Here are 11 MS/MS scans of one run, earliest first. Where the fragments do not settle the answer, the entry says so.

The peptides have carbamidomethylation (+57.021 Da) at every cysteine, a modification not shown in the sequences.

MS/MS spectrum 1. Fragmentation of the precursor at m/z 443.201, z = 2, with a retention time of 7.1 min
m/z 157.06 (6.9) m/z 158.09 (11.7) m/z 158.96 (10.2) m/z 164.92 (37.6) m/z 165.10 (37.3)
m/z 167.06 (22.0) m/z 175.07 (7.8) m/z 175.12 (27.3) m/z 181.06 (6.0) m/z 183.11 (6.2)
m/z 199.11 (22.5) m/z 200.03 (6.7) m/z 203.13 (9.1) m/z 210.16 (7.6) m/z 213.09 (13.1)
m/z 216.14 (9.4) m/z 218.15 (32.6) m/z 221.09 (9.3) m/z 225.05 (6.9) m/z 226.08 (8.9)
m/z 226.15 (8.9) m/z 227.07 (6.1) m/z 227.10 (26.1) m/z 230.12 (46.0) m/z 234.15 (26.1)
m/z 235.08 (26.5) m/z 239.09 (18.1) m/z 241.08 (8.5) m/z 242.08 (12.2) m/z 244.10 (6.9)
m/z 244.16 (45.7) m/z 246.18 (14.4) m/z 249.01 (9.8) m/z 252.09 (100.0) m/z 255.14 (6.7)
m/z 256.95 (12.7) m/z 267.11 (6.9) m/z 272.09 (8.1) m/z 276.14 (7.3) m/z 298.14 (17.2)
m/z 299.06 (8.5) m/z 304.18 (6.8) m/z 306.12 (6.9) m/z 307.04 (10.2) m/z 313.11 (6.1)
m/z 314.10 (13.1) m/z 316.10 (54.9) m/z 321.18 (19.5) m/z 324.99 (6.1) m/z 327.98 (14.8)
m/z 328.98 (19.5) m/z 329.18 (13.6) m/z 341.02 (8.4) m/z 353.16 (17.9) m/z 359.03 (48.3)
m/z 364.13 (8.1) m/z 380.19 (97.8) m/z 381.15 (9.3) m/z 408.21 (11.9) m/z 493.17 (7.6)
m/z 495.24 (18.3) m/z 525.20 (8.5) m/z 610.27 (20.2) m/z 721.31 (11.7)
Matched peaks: 216.14 (y(2)-H2O), 234.15 (y(2)), 276.14 (b(2)), 321.18 (y(3)), 408.21 (y(4)), 495.24 (y(5)), 610.27 (y(6)), 721.31 (y(7)-NH3)
Peptide call: FQDSSSSK - 90%
Intensity explained: 11%; Bond coverage: 5 of 7; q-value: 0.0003; Neutral mass: 884.387 Da

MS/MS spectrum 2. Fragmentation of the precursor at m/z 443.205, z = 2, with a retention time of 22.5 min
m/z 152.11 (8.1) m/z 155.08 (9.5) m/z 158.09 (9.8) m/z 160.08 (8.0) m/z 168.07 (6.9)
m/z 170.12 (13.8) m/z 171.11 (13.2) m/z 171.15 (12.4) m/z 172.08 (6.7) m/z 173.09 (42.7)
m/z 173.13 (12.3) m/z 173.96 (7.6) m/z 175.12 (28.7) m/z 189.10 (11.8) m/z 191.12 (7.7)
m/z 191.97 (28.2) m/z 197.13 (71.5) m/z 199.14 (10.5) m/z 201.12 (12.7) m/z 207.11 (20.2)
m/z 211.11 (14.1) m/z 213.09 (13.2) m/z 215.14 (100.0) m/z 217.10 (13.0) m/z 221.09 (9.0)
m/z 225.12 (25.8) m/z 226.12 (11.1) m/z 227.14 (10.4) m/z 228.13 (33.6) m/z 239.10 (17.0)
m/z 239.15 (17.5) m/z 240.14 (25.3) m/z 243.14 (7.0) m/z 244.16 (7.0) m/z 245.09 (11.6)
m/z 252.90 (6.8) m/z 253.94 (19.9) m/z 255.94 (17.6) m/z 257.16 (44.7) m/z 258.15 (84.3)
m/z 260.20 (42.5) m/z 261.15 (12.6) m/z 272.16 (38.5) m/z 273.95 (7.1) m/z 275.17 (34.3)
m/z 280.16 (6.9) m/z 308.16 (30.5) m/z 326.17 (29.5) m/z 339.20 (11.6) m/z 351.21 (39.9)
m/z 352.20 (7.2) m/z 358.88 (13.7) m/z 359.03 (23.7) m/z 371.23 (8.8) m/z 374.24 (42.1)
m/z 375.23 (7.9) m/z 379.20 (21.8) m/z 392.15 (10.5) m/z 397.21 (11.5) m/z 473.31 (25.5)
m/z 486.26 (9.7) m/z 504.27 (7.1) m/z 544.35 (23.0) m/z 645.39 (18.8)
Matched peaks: 260.20 (y(2)), 326.17 (y(5) 2+), 375.23 (y(3)), 486.26 (y(4)-H2O), 504.27 (y(4))
Peptide call: M(ox)SFEDIK - 90%
Intensity explained: 7%; Bond coverage: 4 of 6; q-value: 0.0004; Neutral mass: 884.395 Da

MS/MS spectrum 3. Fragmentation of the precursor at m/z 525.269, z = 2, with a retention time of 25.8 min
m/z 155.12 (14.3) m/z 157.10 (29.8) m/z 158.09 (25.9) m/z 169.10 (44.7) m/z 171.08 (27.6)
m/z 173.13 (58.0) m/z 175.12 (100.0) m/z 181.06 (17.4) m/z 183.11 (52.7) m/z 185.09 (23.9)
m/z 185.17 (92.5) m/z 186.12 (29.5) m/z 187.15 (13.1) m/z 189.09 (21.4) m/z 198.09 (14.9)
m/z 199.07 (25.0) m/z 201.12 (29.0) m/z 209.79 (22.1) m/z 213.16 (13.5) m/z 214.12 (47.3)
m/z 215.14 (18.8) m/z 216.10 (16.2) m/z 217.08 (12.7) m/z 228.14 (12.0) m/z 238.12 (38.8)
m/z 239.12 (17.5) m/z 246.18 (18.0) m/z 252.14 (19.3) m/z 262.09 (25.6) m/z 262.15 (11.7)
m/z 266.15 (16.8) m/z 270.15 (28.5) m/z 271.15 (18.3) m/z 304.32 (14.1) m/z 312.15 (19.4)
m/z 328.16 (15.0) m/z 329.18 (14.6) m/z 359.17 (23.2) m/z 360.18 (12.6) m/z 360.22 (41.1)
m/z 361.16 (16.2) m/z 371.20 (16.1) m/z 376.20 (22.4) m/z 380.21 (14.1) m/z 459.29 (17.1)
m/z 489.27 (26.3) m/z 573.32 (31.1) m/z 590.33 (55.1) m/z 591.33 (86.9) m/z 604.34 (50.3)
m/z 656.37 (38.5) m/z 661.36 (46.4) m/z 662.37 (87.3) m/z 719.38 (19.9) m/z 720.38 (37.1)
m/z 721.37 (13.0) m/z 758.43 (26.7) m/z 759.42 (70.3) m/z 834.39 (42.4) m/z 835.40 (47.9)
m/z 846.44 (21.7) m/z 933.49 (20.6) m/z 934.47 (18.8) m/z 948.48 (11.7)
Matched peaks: 189.09 (a(2)), 199.07 (b(2)-H2O), 217.08 (b(2)), 246.18 (y(2)), 312.15 (b(3)-H2O), 360.22 (y(3)), 459.29 (y(4)), 573.32 (y(5)), 656.37 (y(6)-CH4SO), 720.38 (y(6))
Peptide call: ESIM(ox)NVNVK - 90%
Intensity explained: 14%; Bond coverage: 6 of 8; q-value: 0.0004; Neutral mass: 1048.523 Da

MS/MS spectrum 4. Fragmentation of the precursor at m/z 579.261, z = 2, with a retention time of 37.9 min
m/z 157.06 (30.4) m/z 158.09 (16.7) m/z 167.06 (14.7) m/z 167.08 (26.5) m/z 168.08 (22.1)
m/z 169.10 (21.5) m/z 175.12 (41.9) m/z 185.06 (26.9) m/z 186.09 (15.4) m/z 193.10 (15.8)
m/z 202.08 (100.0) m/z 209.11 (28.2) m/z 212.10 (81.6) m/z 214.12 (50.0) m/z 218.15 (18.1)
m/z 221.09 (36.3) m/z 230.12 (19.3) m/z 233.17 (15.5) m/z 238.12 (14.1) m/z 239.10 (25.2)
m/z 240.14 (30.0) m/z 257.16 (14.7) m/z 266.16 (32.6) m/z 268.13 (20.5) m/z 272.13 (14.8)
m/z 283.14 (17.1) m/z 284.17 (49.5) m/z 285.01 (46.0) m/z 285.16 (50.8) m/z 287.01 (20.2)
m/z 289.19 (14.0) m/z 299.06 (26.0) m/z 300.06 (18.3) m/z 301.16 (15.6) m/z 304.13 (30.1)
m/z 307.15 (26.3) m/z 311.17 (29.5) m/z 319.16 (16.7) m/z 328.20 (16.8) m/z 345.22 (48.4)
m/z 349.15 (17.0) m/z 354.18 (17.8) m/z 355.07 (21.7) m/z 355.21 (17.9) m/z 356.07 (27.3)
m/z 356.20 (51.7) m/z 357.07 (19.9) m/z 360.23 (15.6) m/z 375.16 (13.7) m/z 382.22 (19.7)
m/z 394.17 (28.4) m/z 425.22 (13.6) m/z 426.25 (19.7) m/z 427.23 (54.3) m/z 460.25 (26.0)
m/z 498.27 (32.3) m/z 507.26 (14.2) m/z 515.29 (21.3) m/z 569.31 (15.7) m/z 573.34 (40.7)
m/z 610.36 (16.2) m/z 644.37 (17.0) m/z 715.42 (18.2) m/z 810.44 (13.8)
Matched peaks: 193.10 (a(2)), 221.09 (b(2)), 307.15 (y(2)), 394.17 (y(3)), 507.26 (y(4))
Peptide call: YGLDSDLSCK - 90%
Intensity explained: 7%; Bond coverage: 4 of 9; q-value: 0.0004; Neutral mass: 1156.507 Da

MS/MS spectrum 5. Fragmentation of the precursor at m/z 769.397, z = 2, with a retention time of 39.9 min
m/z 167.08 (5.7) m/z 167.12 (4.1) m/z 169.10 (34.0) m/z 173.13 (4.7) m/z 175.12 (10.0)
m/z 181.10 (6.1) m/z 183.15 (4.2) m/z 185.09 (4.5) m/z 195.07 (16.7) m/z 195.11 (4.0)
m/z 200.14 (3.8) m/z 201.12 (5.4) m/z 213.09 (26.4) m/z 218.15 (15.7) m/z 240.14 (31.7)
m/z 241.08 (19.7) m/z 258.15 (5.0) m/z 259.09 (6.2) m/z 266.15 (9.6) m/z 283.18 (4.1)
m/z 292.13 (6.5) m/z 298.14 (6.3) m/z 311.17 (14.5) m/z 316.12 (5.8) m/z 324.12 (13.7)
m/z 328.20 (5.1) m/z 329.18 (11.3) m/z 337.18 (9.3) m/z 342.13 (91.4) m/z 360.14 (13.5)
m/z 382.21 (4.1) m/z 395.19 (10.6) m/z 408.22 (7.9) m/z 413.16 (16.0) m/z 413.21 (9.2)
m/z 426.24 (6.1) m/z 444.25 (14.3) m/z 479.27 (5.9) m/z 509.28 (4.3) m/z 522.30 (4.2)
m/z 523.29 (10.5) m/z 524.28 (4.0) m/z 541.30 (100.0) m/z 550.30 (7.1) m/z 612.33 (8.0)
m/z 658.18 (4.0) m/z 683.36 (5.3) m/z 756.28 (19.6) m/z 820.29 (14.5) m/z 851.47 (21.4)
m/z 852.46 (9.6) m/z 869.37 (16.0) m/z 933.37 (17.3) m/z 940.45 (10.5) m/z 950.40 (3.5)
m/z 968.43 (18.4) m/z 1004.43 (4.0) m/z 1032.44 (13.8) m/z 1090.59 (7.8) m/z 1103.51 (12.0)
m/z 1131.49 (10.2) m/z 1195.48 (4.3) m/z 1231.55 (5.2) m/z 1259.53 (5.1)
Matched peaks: nothing assigned
Peptide call: unknown
Neutral mass: 1536.779 Da

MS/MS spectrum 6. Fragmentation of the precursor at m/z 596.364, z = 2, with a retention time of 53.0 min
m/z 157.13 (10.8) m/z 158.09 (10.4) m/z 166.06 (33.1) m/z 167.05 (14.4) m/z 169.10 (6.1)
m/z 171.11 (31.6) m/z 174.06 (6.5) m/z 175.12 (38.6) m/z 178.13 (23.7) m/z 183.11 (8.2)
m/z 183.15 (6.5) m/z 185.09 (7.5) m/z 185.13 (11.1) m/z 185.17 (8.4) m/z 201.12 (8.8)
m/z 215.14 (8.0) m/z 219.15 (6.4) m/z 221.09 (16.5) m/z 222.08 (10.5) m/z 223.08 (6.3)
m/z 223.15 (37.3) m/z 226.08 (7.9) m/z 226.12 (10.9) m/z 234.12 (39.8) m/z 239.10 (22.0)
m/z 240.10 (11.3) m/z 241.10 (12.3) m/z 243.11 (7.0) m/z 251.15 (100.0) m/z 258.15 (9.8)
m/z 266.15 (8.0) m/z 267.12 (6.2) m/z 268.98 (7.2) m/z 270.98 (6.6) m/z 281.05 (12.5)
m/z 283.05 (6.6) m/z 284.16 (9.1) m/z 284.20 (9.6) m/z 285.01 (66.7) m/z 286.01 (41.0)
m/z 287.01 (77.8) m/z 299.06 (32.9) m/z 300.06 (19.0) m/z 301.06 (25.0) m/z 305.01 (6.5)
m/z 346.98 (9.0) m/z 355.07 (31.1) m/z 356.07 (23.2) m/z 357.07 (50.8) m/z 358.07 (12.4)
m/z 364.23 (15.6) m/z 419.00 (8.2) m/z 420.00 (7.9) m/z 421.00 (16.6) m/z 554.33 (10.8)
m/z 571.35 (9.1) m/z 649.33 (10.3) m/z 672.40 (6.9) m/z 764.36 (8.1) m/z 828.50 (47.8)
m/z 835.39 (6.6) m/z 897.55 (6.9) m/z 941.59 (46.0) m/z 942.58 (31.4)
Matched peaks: nothing assigned
Peptide call: no reliable match
Neutral mass: 1190.713 Da

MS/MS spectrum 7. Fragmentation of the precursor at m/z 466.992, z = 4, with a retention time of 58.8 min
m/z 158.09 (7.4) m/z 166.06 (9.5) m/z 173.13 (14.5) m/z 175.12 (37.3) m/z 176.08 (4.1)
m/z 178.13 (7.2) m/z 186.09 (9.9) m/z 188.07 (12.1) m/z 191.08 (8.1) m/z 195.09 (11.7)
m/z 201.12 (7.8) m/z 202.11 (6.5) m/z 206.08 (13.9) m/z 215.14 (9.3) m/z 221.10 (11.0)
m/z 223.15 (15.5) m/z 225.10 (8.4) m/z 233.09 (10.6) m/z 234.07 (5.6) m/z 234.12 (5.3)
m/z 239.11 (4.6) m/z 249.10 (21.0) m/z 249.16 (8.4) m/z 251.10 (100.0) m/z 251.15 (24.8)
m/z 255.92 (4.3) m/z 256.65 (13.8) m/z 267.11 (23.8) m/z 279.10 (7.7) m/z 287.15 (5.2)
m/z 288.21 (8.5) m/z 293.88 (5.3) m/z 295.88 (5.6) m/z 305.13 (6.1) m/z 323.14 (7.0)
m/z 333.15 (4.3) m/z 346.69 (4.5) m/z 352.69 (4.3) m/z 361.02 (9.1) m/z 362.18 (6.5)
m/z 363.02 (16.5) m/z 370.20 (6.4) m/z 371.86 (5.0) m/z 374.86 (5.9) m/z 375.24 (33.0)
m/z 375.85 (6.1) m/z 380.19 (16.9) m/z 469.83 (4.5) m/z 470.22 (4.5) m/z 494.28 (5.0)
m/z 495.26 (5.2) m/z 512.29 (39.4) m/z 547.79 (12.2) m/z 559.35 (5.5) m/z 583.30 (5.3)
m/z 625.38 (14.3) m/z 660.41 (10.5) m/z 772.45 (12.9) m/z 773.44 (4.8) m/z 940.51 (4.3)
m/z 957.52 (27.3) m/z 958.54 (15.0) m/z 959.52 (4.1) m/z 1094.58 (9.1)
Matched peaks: 158.09 (y(1)-NH3), 173.13 (internal-SL-CO), 175.12 (y(1)), 186.09 (internal-GQ), 195.09 (internal-HG), 201.12 (internal-SL), 225.10 (internal-HS), 239.11 (internal-EH-CO), 249.10 (internal-EH-H2O), 251.10 (a(2)), 256.65 (y(4) 2+), 267.11 (internal-EH), 279.10 (b(2)), 288.21 (y(2)), 323.14 (internal-HGQ), 333.15 (internal-GQF), 362.18 (internal-IEH-H2O), 375.24 (y(3)), 380.19 (internal-IEH), 470.22 (internal-HGQF), 494.28 (y(4)-H2O), 495.26 (y(4)-NH3), 512.29 (y(4)), 547.79 (y(9) 2+), 625.38 (y(5)), 772.45 (y(6)), 940.51 (y(8)-NH3), 957.52 (y(8)), 1094.58 (y(9))
Peptide call: DYIEHLHGQFLHSLR - 99%
Intensity explained: 63%; Bond coverage: 9 of 14; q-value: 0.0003; Neutral mass: 1863.939 Da

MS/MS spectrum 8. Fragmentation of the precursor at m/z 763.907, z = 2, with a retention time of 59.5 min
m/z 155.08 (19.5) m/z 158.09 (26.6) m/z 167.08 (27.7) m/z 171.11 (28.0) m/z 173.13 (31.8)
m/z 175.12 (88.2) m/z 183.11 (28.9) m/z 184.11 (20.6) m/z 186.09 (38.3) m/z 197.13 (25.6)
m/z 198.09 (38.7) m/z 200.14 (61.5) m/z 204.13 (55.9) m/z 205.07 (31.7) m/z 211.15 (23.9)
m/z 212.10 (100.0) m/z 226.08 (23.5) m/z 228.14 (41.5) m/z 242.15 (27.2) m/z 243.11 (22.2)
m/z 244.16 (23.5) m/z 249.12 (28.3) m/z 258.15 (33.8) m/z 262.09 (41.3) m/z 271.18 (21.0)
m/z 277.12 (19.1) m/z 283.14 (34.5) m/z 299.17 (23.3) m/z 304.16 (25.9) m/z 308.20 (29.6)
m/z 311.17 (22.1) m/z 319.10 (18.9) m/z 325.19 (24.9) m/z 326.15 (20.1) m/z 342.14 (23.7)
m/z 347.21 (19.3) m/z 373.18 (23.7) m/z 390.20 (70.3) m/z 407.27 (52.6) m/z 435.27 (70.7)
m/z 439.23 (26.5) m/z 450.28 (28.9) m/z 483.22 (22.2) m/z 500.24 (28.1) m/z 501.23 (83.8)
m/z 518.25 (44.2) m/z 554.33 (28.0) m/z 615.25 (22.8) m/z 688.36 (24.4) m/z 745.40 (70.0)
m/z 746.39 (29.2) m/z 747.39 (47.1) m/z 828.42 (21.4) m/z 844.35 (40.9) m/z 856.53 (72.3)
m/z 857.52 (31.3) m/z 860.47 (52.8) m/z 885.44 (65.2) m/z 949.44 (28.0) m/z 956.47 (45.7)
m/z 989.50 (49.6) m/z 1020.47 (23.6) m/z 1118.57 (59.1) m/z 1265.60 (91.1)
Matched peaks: nothing assigned
Peptide call: no confident match
Neutral mass: 1525.799 Da

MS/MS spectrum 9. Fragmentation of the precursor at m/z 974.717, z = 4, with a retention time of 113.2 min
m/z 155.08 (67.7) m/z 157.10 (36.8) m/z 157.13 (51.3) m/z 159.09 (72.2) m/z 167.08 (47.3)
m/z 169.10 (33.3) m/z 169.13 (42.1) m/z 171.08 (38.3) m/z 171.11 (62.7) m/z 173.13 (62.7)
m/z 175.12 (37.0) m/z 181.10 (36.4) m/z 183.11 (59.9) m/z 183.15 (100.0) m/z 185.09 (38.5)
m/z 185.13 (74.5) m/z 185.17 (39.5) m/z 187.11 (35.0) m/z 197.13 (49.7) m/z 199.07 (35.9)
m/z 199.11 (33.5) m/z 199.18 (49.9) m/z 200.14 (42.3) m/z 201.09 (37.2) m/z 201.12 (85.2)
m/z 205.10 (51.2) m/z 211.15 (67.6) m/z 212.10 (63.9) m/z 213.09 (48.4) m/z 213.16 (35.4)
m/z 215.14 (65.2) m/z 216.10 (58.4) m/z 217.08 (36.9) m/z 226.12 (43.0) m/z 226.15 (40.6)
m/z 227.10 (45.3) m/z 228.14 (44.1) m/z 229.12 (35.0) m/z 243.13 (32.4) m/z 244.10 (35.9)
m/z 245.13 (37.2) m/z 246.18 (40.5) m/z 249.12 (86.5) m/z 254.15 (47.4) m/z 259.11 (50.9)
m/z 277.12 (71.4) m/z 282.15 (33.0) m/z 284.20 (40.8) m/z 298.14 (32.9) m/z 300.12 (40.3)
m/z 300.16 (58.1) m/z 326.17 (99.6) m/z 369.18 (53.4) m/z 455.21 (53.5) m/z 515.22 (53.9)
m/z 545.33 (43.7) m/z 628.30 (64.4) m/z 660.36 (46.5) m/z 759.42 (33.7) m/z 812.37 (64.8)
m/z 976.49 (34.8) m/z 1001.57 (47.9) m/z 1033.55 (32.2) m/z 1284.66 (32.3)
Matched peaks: 159.09 (immonium W), 246.18 (y(2)), 249.12 (a(2)), 259.11 (b(2)-H2O), 277.12 (b(2)), 545.33 (y(5)), 660.36 (y(6)), 759.42 (y(7)), 1001.57 (y(9))
Peptide call: EFFPLDESGNVVPSDTNILDTWAAM(ox)EELVDEGLVK - 60%
Neutral mass: 3894.839 Da

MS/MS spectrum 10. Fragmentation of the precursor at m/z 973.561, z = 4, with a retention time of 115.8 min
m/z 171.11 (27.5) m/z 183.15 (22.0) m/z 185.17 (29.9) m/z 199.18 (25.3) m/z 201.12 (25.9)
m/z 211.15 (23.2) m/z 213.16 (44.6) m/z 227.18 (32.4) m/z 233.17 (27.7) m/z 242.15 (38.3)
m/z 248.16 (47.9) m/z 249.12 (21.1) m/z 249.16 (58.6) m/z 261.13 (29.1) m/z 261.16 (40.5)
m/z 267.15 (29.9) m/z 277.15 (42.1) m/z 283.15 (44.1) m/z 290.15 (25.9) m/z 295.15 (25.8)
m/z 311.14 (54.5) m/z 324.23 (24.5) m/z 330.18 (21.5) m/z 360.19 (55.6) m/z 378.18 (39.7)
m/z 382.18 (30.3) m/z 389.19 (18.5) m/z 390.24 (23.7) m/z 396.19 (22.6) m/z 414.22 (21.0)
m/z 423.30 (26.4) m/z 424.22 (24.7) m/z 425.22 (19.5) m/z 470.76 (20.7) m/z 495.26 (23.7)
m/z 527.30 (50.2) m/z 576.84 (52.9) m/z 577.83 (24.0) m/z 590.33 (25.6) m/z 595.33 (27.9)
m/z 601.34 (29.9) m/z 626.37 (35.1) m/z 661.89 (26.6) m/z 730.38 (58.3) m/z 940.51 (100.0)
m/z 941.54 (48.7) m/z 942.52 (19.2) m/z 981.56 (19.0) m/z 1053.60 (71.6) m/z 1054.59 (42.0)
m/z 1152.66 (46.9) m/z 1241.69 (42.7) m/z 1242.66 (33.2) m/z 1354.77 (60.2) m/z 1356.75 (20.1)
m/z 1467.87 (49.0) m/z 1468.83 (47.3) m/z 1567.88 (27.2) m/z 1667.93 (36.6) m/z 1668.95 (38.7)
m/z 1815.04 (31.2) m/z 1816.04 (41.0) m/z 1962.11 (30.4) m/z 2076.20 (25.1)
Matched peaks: 185.17 (a(2)), 213.16 (b(2)), 242.15 (internal-VAA), 248.16 (y(2)), 290.15 (internal-AAF), 324.23 (internal-PLL), 360.19 (b(3)), 390.24 (internal-YIL), 423.30 (internal-PLLV), 424.22 (internal-FYI), 595.33 (y(5)), 601.34 (b(5)), 730.38 (b(6)), 940.51 (b(8)), 981.56 (y(16) 2+), 1053.60 (b(9)), 1152.66 (b(10)), 1241.69 (y(10)), 1354.77 (y(11)), 1467.87 (y(12)), 1815.04 (y(15)), 1816.04 (y(15) iso1), 1962.11 (y(16))
Peptide call: VLM(ox)LQEPLLVVAAFYILFFTVIIYVRLDFSITK - 90%
Intensity explained: 42%; Bond coverage: 14 of 32; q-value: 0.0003; Neutral mass: 3890.215 Da

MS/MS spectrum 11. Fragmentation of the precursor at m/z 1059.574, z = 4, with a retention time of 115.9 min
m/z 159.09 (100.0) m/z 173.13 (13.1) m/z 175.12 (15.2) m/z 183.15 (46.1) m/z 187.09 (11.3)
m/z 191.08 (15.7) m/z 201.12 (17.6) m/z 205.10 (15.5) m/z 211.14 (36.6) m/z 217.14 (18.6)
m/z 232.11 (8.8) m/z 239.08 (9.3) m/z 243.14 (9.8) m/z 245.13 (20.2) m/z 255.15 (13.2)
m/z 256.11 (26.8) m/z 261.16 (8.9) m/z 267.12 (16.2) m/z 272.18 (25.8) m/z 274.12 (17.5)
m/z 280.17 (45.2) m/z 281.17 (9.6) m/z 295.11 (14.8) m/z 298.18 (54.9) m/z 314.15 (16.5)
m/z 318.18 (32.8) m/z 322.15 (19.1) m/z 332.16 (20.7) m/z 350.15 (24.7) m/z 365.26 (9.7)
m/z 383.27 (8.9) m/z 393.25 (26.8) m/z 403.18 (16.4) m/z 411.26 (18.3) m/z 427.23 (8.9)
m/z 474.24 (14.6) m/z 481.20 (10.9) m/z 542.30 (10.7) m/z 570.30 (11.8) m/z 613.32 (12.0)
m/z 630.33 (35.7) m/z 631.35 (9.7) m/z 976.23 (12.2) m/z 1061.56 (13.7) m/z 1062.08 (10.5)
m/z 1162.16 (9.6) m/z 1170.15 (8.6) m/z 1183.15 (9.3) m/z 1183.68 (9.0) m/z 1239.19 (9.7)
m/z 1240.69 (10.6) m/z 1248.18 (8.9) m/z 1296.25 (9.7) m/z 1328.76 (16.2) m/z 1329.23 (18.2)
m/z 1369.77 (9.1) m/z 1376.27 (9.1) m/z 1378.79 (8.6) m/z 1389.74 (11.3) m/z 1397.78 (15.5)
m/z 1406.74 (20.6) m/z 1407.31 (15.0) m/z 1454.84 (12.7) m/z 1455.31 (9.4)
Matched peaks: 159.09 (immonium W), 175.12 (y(1)), 256.11 (b(2)-H2O), 274.12 (b(2)), 298.18 (internal-PLS), 314.15 (internal-SLM-H2O), 318.18 (internal-IGF), 332.16 (internal-SLM), 403.18 (b(3)-H2O), 411.26 (internal-PLSL), 542.30 (internal-PLSLM), 613.32 (b(5)-H2O), 630.33 (y(5)), 1061.56 (y(17)-NH3 2+), 1239.19 (y(20)-NH3 2+), 1397.78 (b(23)-H2O 2+), 1406.74 (b(23) 2+), 1455.31 (b(24) 2+)
Peptide call: WSFPLSLMYWIGFLLEIVSFLLRPIYTYRPPFNR - 60%
Neutral mass: 4234.267 Da

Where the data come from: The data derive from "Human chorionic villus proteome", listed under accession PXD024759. Sample origin: Homo sapiens. Experimental condition: material: chorionic villus. The digestion used trypsin. Acquired on Q Exactive.